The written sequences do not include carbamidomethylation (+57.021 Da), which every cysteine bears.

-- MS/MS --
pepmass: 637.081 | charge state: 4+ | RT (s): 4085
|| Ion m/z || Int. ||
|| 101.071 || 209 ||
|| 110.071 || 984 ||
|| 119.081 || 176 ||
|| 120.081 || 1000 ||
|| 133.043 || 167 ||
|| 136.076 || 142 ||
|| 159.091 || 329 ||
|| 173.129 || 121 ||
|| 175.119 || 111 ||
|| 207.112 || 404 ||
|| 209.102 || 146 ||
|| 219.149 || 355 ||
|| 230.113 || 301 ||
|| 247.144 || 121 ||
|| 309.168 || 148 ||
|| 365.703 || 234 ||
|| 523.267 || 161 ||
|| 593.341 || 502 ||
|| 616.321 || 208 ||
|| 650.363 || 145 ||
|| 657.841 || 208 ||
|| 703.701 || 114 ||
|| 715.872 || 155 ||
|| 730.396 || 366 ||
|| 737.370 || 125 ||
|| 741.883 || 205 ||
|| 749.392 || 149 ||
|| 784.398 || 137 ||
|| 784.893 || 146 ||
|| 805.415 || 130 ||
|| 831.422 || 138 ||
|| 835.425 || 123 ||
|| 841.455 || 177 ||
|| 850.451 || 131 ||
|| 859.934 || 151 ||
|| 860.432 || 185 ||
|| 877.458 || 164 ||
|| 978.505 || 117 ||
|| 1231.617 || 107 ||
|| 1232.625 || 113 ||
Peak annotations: y1 +R (175.119) | y5 (593.341) | y6 +H (730.396) | y6++ (365.703) | y7 +F (877.458) | y10++ +PAW (616.321) | y13++ +GAA (715.872) | y14++ +H (784.398) | y14+++ (523.267) | b2 +TQ (230.113) | b6 (737.370) | b7 +L (850.451) | b8 +Q (978.505) | b12++ (657.841) | b14++ +PA (741.883) | y7-NH3 (860.432) | int(AH) (209.102) | immonium Q (101.071) | immonium H (110.071) | immonium F (120.081) | immonium W (159.091)
Proposed peptides:
#1 TQAHWLLQHGAAPAWFHGFITR (very strong)
Modifications: none; Formula: C121H169N35O27; Calculated mass: 2544.2927 Da; Matched intensity: 66%; Bonds covered: 11 of 21; Protein: SH2 domain-containing protein 2A (SH2D2A, Q9NP31); Location: 81-102; Protein's organism: Homo sapiens

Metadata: Material from Homo sapiens was analysed. Conditions of this sample: extract: diGly (K-epsilon-GG) ubiquitin remnant enrichment; method: triplex SILAC (light/medium/heavy), basic reversed-phase fractionation, Q Exactive; silac mix: light lenalidomide 1 uM, medium lenalidomide 0.1 uM, heavy DMSO; fraction: 4. Peptides were produced with trypsin as the protease. The technique used to fragment the peptides was HCD.